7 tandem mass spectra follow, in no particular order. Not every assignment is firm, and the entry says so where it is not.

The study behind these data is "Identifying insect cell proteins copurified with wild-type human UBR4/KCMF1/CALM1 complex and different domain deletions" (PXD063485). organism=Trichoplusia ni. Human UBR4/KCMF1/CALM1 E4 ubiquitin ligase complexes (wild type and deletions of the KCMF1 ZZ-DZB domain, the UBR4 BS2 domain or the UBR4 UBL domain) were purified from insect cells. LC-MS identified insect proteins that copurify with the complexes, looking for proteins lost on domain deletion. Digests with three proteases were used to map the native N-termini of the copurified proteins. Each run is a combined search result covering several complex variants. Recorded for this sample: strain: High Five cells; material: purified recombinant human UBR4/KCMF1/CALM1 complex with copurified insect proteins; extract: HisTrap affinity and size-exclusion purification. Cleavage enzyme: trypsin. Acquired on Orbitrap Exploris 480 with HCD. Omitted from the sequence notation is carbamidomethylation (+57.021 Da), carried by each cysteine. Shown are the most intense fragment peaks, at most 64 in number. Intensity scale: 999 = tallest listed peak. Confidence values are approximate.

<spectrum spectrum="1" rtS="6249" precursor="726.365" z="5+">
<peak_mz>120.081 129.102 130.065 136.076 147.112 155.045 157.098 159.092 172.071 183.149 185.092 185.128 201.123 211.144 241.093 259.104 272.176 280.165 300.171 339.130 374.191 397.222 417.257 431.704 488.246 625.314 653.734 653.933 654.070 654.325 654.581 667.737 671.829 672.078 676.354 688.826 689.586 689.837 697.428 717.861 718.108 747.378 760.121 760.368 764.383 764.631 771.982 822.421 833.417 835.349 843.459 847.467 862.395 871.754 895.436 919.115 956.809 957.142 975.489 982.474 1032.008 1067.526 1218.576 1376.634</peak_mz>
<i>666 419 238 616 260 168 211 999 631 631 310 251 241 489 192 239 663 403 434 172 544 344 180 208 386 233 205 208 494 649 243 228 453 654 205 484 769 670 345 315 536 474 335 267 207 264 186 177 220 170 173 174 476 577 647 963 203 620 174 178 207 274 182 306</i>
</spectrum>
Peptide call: not identified

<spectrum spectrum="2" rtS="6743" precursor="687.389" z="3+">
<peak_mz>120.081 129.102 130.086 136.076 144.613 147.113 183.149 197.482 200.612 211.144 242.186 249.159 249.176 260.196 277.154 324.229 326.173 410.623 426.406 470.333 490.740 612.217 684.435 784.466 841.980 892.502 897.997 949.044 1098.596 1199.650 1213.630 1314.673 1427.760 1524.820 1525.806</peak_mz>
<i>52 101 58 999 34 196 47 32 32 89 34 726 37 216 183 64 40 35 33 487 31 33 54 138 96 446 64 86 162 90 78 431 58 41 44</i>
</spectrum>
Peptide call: YLTDGMLLREAIVDPLLK (highly likely, 90%)
Elemental formula: C94H158N22O27S | Order not shown by the fragments: G5-I12, V13-D14, P15-L16
Explained peaks: 129.102 [y1-H2O], 130.086 [y1-NH3], 136.076 [Y immonium], 147.113 [y1], 183.149 [internal-PL-CO], 211.144 [internal-PL], 242.186 [y2-H2O], 249.159 [a2], 260.196 [y2], 277.154 [b2], 324.229 [internal-PLL], 326.173 [internal-DPL], 470.333 [y4], 684.435 [y6], 784.466 [y14++], 841.980 [y15++], 892.502 [y16++], 949.044 [y17++]

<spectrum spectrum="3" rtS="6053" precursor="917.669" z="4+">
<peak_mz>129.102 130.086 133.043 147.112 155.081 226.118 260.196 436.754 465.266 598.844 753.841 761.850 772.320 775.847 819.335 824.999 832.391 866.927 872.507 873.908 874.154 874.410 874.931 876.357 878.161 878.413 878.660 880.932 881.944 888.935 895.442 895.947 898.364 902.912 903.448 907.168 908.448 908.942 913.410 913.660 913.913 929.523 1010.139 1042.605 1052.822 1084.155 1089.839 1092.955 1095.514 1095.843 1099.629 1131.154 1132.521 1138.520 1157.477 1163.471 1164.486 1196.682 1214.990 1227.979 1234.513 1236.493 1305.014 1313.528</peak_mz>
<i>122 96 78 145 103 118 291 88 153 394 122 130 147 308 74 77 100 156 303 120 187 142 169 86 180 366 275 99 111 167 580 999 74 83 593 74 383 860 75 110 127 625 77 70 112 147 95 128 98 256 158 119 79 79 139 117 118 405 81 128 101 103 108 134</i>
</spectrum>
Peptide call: unidentified

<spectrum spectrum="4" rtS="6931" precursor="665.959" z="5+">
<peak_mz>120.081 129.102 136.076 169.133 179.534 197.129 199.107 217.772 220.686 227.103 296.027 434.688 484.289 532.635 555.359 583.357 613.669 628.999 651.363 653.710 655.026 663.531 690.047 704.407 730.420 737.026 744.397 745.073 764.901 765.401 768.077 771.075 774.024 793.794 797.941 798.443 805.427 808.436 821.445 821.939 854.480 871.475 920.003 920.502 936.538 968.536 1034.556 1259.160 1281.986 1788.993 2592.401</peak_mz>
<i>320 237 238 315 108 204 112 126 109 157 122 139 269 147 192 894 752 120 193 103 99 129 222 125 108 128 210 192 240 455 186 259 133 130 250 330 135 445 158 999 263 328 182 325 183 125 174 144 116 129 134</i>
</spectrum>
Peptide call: unidentified

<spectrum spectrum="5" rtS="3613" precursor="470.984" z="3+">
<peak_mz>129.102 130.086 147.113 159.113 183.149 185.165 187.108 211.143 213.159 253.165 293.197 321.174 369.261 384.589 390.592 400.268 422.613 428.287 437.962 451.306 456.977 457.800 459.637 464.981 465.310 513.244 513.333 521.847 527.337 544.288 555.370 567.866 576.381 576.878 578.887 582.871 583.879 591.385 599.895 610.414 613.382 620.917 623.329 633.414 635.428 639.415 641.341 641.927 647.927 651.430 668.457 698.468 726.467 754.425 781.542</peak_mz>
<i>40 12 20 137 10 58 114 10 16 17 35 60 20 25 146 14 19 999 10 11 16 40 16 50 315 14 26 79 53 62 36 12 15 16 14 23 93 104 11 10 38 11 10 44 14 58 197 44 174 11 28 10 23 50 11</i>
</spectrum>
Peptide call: VLRPFLLRRLK (more likely than not, 80%) / VLRPFLLRRIK (less likely, 10%)
The sequence fits with Ile and with Leu.
Explained peaks, taking the likeliest candidate: 129.102 [y1-H2O], 130.086 [y1-NH3], 147.113 [y1], 185.165 [a2], 213.159 [b2], 369.261 [b3], 400.268 [y9+++], 437.962 [y10+++], 464.981 [p-H2O+++], 465.310 [p-NH3+++], 513.333 [y8-NH3++], 521.847 [y8++], 555.370 [y4-NH3], 567.866 [b9-NH3++], 576.381 [b9++], 576.878 [b9++ isotope], 591.385 [y9-NH3++], 599.895 [y9++], 613.382 [b5], 647.927 [y10-NH3++], 668.457 [y5-NH3], 698.468 [a6], 726.467 [b6], 781.542 [y6-NH3]

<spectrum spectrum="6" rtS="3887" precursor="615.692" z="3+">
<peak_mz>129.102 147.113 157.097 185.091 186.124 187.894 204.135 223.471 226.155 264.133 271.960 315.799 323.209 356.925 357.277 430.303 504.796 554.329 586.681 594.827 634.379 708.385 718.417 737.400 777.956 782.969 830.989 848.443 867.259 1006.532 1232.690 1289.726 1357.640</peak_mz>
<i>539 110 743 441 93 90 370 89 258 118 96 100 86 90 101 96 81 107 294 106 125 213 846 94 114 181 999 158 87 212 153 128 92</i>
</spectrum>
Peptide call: SPPKPAPRLINEDLLGK (highly likely, 90%)
Elemental formula: C83H141N23O24 | Order not shown by the fragments: P3-K4, P5-A6, P7-D13
Explained peaks: 129.102 [y1-H2O], 147.113 [y1], 157.097 [a2], 185.091 [b2], 186.124 [y2-H2O], 204.135 [y2], 226.155 [internal-PK], 264.133 [b3-H2O], 323.209 [internal-PPK], 430.303 [y4], 554.329 [y15+++], 586.681 [y16+++], 634.379 [y11++], 708.385 [b13++], 718.417 [y13++], 830.989 [y15++]

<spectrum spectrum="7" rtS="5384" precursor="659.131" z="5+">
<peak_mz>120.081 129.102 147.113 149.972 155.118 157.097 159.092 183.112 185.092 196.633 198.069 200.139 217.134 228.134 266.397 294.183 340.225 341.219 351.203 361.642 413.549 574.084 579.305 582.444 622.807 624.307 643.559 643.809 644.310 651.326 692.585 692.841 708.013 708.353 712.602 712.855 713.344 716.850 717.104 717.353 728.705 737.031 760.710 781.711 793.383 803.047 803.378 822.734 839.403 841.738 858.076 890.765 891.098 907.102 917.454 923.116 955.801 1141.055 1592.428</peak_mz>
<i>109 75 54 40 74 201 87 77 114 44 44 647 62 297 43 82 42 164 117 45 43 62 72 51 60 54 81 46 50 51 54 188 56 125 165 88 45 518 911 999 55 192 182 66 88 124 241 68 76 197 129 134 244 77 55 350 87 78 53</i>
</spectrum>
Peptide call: not identified